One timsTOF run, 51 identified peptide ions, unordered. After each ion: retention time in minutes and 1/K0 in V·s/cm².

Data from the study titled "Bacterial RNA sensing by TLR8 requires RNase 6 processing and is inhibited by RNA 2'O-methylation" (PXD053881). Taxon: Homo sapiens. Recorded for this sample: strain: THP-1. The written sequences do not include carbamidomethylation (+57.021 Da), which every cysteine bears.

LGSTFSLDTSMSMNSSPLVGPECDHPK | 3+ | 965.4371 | 73.3 min | 0.996
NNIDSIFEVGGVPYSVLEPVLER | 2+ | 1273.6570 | 92.8 min | 1.306
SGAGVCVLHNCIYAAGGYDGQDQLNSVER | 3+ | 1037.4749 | 64.2 min | 0.994
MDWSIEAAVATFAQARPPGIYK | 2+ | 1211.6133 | 90.3 min | 1.453
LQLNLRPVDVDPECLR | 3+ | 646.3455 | 70.8 min | 0.854
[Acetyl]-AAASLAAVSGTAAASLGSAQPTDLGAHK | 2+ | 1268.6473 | 69.5 min | 1.517
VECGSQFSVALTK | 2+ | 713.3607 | 44.6 min | 0.984
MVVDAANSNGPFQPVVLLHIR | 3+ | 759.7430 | 80.6 min | 0.907
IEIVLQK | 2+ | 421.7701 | 36.5 min | 0.767
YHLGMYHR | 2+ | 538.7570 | 12.9 min | 0.867
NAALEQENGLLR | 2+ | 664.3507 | 38.7 min | 0.950
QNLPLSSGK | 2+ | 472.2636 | 15.9 min | 0.829
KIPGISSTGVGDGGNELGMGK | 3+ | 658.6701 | 49.7 min | 0.850
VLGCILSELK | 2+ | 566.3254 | 69.8 min | 0.899
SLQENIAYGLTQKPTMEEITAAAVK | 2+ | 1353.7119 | 76.7 min | 1.418
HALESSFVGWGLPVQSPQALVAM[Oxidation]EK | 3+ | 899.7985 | 81.9 min | 0.981
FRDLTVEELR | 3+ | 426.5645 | 41.8 min | 0.751
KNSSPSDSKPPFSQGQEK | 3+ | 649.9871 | 11.3 min | 0.808
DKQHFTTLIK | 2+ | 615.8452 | 19.5 min | 0.915
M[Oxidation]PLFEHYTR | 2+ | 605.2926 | 24.3 min | 0.909
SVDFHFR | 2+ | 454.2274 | 29.8 min | 0.792
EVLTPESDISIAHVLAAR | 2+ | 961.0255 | 73.8 min | 1.135
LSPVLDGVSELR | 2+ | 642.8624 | 85.9 min | 0.970
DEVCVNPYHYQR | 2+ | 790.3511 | 30.5 min | 1.016
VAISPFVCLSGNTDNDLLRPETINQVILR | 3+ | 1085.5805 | 87.7 min | 1.088
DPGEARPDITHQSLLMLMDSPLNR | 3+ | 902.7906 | 82.2 min | 1.021
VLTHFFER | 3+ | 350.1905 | 34.4 min | 0.727
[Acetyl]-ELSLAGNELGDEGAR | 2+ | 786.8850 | 65.4 min | 1.025
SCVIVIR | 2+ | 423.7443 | 31.0 min | 0.781
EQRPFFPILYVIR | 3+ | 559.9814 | 85.8 min | 0.774
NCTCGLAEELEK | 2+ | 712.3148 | 39.2 min | 0.964
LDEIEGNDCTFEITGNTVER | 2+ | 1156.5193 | 63.7 min | 1.196
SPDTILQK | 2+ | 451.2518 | 17.3 min | 0.781
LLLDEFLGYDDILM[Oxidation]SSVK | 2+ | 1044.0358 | 92.7 min | 1.203
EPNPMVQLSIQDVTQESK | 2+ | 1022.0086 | 72.1 min | 1.163
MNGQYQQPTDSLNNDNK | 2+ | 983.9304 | 22.5 min | 1.118
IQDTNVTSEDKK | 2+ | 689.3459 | 6.8 min | 0.973
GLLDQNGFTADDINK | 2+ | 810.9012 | 63.3 min | 1.047
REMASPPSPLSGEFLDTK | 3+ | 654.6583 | 60.4 min | 0.849
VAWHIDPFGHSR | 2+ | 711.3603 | 47.9 min | 0.985
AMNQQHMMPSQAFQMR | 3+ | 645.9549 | 43.8 min | 0.851
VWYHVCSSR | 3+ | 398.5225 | 19.0 min | 0.771
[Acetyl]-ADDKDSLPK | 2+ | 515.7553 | 13.0 min | 0.864
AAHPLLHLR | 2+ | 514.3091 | 13.1 min | 0.865
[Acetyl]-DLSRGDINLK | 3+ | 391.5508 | 41.8 min | 0.745
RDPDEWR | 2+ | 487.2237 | 9.0 min | 0.807
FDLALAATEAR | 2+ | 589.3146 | 61.2 min | 0.895
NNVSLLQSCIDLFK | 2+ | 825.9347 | 83.2 min | 1.075
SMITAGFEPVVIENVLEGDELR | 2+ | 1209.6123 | 92.1 min | 1.249
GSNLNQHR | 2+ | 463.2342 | 7.7 min | 0.796
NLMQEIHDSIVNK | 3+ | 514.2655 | 67.3 min | 0.815